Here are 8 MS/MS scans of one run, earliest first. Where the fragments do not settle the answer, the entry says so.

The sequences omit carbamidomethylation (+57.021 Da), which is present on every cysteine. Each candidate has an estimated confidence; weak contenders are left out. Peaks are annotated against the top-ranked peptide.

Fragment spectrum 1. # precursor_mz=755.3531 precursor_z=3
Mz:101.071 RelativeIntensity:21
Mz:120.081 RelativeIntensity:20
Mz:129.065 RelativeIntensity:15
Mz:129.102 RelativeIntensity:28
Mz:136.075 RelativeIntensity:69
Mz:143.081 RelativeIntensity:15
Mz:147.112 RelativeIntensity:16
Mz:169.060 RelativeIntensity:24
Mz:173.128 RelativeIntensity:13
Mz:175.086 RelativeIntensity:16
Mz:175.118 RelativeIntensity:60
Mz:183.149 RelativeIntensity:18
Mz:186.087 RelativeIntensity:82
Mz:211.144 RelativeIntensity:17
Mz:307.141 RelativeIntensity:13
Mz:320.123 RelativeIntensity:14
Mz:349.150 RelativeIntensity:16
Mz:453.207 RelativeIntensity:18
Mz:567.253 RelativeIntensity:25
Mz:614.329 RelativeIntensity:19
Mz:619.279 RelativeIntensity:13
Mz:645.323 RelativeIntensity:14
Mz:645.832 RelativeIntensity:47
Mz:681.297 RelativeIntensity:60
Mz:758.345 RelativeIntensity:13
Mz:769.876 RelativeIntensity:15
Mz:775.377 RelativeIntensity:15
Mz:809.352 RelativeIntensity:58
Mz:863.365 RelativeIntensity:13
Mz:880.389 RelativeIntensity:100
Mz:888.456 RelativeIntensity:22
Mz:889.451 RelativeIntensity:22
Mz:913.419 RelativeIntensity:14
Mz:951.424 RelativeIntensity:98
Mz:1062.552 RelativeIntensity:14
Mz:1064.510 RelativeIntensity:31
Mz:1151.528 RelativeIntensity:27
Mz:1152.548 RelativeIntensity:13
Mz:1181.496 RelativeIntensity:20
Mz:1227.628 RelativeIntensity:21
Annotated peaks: y7 880.389; y8 951.424; b2 186.087; immonium Y 136.075; y1 175.118; y5 681.297; y6 809.352; y9 1064.510; y10 1151.528; y4 567.253; b2-NH3 169.060; immonium Q 101.071; y3 453.207; b3 349.150; int. AA 143.081; b9 775.377; b7 619.279; y7-NH3 863.365; b9-NH3 758.345
Best hit: GQYGGGVGVSSYSLAAQNNYDR as its M+1 isotope, very strong
Elemental formula: C96H143N29O35; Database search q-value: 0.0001

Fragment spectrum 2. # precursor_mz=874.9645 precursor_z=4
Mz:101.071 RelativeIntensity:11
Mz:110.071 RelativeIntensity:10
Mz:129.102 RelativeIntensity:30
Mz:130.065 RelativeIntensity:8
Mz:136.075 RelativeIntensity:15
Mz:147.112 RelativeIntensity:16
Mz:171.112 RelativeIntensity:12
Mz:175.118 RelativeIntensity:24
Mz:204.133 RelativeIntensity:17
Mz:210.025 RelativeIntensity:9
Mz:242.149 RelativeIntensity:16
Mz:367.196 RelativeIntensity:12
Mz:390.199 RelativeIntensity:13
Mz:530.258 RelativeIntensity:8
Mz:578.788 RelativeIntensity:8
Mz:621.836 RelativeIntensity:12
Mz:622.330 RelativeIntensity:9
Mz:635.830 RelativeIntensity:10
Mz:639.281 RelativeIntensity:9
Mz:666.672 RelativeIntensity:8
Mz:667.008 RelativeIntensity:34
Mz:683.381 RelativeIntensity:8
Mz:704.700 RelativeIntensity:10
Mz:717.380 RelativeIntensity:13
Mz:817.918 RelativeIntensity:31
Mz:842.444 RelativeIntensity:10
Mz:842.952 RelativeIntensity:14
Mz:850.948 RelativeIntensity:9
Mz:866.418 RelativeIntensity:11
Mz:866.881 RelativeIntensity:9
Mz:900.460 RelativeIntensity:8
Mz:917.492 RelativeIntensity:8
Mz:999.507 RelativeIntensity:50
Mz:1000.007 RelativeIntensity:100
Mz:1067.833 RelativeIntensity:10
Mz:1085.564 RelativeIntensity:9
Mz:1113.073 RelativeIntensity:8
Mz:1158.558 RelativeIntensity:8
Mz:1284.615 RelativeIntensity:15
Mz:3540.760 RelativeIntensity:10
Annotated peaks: y20++ iso1 1000.007; y20++ 999.507; y20+++ iso1 667.008; y1-H2O 129.102; y2 204.133; y1 147.112; b2 242.149; y7 717.380; y4 390.199; immonium Q 101.071; y18++ 900.460; b11 1158.558; y20+++ 666.672
Best hit: IQN(+0.98)VEEKTTGGILLPTTAQSKPQGGEVVEVGEGK as its M+2 isotope, weak; else IQNVEEKTTGGILLPTTAQSKPQGGEVVEVGEGK as its M+3 isotope, very weak

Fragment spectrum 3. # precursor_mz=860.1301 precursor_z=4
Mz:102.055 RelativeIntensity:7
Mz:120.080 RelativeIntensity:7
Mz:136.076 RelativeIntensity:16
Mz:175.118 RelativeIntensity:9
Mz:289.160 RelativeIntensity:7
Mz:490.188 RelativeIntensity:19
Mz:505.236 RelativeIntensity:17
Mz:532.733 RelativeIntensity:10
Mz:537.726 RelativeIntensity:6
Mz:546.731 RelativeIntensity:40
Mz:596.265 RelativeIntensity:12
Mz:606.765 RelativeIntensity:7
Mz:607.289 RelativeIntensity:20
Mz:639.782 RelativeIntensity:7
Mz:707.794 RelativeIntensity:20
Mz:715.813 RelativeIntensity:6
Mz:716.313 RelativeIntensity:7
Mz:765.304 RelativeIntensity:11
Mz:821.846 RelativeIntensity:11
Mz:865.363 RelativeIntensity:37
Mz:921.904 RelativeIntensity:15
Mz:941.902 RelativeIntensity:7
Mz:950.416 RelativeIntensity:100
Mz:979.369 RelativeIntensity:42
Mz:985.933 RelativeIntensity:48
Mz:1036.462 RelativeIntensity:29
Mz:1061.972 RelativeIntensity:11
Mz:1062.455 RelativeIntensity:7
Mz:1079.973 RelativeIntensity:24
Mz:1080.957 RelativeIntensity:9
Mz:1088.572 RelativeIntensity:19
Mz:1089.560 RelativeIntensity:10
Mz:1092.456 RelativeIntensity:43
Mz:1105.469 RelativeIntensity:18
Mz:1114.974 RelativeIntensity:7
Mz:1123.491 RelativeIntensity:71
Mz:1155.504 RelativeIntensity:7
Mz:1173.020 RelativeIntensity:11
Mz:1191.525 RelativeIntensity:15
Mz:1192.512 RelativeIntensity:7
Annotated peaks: y17++ 950.416; y21++ 1123.491; y18++ 985.933; b9 1092.456; b8 979.369; b9++ 546.731; y15++ 865.363; y19++ 1036.462; y20++ 1079.973; y12++ 707.794; b8++ 490.188; y4 505.236; immonium Y 136.076; y16++ 921.904; b10 1191.525; b10++ 596.265; y13++ 765.304; y22++ 1173.020; y14++ 821.846; y1 175.118; b11++ 639.782; y21-NH3++ 1114.974; immonium E 102.055; y17-NH3++ 941.902; y10++ 606.765; y2 289.160; b9-H2O++ 537.726
Best hit: YGRNDDEELVSSTAGLSLDSDRYSGEDSENR as its M+1 isotope, very strong
Elemental formula: C138H214N42O61; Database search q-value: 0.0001; From protein: Uncharacterized protein (AXG93_1998s1250, A0A176VPV7)

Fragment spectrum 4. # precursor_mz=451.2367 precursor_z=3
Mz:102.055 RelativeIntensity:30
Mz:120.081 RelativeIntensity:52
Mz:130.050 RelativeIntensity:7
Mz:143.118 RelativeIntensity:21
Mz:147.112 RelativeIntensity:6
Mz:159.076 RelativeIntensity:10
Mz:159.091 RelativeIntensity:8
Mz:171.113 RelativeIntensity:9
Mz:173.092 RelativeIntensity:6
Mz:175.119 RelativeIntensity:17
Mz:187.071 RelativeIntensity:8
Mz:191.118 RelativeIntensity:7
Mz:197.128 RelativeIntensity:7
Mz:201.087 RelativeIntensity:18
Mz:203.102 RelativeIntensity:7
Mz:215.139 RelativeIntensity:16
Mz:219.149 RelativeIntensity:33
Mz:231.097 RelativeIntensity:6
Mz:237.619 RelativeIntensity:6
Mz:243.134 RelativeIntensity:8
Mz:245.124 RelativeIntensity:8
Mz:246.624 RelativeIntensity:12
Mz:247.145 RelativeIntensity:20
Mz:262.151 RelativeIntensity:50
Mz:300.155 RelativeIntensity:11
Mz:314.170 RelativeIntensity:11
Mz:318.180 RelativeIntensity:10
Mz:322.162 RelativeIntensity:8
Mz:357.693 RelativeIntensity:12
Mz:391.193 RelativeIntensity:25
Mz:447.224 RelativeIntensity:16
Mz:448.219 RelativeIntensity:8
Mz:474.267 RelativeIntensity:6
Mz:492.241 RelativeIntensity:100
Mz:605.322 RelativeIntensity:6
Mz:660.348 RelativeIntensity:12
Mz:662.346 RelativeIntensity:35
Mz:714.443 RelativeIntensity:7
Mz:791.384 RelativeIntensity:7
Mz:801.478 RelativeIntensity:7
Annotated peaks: y4 492.241; immonium F 120.081; y2 262.151; y6 662.346; a2 219.149; immonium E 102.055; y3 391.193; int. VA-CO 143.118; b2 247.145; int. AE 201.087; y1 175.119; b4 447.224; int. IT 215.139; y4++ 246.624; int. VAE 300.155; int. AEL 314.170; b3 318.180; int. EG-CO 159.076; int. VA 171.113; y2-NH3 245.124; int. EL 243.134; int. EG 187.071; y7 791.384; int. TE-CO 203.102; int. IT-H2O 197.128; y5 605.322; int. AE-CO 173.092; int. TE 231.097; y4-H2O++ 237.619
Best hit: FVAELEGITESR as its M+1 isotope, very strong
Elemental formula: C59H95N15O21; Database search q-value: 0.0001

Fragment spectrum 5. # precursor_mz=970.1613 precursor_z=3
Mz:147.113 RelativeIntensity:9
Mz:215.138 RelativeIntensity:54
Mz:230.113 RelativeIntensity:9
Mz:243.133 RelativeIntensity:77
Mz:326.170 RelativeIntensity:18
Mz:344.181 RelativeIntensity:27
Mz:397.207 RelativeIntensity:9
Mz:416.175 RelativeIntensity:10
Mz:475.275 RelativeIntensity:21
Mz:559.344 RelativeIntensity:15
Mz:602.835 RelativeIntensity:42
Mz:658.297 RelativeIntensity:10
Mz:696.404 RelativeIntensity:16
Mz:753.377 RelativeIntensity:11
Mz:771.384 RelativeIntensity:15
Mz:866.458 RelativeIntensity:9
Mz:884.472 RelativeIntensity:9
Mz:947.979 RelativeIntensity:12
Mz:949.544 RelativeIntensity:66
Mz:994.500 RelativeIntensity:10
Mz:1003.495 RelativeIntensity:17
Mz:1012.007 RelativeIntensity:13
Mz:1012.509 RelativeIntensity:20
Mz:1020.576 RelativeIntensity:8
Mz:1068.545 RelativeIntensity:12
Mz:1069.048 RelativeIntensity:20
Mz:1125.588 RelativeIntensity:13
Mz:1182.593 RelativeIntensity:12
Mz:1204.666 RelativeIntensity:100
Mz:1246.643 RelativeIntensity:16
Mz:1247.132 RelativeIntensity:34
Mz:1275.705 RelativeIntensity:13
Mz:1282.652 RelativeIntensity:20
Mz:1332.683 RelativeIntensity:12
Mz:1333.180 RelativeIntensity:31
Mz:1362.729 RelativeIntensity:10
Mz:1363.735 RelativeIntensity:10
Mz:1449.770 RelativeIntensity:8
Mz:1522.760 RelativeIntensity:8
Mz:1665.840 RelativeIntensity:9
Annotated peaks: y12 1204.666; b2 243.133; y9 949.544; a2 215.138; y12++ 602.835; y28++ iso1 1333.180; b3 344.181; y9++ 475.275; y21++ iso1 1012.509; y22++ iso1 1069.048; b3-H2O 326.170; y21-NH3++ 1003.495; y6 696.404; y26++ 1246.643; b8 771.384; y5 559.344; y13 1275.705; y21++ 1012.007; y24++ 1182.593; y20++ 947.979; y28++ 1332.683; y22++ 1068.545; b8-H2O 753.377; y14 iso1 1363.735; b7 658.297; int. QTEG 416.175; y14 1362.729; b9-H2O 866.458; y1 147.113; b4-H2O 397.207; int. QT 230.113; b9 884.472; y15 1449.770; y10 1020.576
Best hit: LETAGADLIQTEGGTSSAPSAPGVHGLIEK as its M+2 isotope, moderate; else LETAGADLIQ(+0.98)TEGGTSSAPSAPGVHGLIEK as its M+1 isotope, very weak
From protein: Uncharacterized protein ycf23 (AXG93_1847s1180, A0A176VGD9)

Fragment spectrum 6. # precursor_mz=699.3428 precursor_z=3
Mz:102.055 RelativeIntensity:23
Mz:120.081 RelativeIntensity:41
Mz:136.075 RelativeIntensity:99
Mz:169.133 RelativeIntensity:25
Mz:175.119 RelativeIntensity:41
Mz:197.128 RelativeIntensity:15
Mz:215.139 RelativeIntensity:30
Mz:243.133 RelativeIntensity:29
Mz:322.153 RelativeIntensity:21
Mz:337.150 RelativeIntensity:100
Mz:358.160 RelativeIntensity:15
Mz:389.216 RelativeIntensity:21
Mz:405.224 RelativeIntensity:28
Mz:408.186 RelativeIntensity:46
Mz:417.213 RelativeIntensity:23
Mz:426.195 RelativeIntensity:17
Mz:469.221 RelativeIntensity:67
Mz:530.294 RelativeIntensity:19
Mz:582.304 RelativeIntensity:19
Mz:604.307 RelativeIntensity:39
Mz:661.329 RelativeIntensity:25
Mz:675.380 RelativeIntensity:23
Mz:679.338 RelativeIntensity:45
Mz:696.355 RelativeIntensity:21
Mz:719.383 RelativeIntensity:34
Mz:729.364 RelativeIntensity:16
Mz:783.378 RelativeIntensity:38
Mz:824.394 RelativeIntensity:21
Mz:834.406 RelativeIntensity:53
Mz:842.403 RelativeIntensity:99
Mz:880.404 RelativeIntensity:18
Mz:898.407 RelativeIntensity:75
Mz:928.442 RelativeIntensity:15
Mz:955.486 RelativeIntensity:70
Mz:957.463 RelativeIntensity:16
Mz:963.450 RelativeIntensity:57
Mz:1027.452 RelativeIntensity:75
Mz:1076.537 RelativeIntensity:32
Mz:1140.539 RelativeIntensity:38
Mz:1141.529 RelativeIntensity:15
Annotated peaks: b3-H2O 337.150; immonium Y 136.075; b8 842.403; y8 1027.452; y7 898.407; b9 955.486; y3 469.221; y8-CH4SO 963.450; y7-CH4SO 834.406; b4-H2O 408.186; b7 679.338; y1 175.119; immonium F 120.081; b6-H2O 604.307; y9 1140.539; y6 783.378; y6-CH4SO 719.383; y9-CH4SO 1076.537; int. LE-CO 215.139; int. LE 243.133; y3-CH4SO 405.224; b7-H2O 661.329; int. PV-CO 169.133; int. PVGY 417.213; a1 102.055; b8-H2O 824.394; y2 322.153; y5 696.355; int. PVGYI 530.294; y4 582.304; y7-H2O 880.404; b4 426.195; int. PV 197.128; int. LED 358.160
Best hit: EPQAPVGYILEDSNIFM(+15.99)R as its M+1 isotope, very strong
Elemental formula: C93H143N23O30S; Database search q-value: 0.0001

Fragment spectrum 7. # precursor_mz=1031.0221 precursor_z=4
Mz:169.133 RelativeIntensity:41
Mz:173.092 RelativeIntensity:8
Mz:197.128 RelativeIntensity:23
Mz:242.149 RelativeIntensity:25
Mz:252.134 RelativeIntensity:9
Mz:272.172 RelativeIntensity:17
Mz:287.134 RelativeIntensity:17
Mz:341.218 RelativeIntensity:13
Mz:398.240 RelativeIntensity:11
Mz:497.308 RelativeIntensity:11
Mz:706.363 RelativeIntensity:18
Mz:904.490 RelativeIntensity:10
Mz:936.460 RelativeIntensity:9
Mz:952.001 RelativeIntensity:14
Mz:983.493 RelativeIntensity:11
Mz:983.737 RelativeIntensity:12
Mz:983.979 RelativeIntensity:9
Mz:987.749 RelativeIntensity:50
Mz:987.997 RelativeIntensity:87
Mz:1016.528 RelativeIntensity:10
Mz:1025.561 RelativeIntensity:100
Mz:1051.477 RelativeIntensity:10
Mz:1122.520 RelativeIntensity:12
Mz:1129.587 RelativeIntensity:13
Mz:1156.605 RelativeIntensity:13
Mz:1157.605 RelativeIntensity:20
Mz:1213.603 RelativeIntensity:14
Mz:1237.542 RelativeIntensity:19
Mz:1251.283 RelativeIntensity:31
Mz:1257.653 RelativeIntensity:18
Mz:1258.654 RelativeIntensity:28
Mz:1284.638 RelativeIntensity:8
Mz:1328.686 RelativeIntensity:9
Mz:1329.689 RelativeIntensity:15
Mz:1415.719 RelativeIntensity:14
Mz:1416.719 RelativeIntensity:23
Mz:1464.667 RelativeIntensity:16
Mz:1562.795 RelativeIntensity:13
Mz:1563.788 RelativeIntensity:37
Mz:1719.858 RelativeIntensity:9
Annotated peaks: y38++++ 987.997; a3 242.149; y11 1237.542; y6 706.363; y2 272.172; y13 1464.667; y34+++ 1213.603; int. LLN 341.218; y10 1122.520; y18++ 1016.528; y9 1051.477; b3-H2O 252.134; y8 936.460; b2 173.092; y37+++ 1284.638
Best hit: ATPVGGPDILAN(+0.98)GGPKPETTNTLIDLLNLDADETPAHEPR, moderate; else ATPVGGPDILANGGPKPETTN(+0.98)TLIDLLNLDADETPAHEPR, very weak

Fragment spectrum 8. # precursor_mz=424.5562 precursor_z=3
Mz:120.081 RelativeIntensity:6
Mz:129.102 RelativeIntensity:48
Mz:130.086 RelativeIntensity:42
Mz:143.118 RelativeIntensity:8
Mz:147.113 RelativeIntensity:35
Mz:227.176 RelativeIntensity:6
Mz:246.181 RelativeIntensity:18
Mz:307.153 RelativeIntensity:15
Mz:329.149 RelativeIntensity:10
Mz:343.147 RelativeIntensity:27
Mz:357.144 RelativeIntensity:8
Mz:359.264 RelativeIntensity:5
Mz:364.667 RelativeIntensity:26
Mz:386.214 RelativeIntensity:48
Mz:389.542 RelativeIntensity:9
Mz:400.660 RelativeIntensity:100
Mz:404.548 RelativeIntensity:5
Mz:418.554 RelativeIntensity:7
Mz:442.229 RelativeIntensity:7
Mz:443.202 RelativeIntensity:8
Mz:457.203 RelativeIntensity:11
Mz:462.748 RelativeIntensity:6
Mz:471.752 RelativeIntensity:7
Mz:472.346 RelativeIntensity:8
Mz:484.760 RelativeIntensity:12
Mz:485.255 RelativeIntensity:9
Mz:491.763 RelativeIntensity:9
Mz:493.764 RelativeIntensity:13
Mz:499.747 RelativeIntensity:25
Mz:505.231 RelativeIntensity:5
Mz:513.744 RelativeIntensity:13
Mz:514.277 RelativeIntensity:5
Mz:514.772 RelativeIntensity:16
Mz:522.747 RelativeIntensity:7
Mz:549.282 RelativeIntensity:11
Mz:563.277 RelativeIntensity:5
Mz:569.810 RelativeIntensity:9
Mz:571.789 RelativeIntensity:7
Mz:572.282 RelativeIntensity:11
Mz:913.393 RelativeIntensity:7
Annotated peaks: y1-H2O 129.102; y10+++ 386.214; y1-NH3 130.086; y1 147.113; y2 246.181; y8++ 493.764; y8-H2O++ 484.760; y10-H2O++ 569.810; y8-NH3++ 485.255; y4 472.346; b8 913.393; prec-H2O+++ 418.554; immonium F 120.081; y3 359.264
Best hit: DGLTFLDLIVK + a calcium ion in place of two protons (+37.947 Da) (site open), strong
From protein: UTP--glucose-1-phosphate uridylyltransferase (AXG93_267s1180, A0A176VMI2)

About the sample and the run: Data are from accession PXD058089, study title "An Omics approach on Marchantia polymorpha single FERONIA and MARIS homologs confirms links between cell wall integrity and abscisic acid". The sample analysed here came from Marchantia polymorpha. Sample details: run type: fraction series; material: thallus with rhizoids; pooled conditions: Tak-1, Tak-2, Mpfer-1, Mpmri-1; extract: strong cation exchange fractionation; fraction: SCX fraction 7. Proteins were digested with trypsin. The mass spectrometer used was Q Exactive Plus, with HCD as the fragmentation method.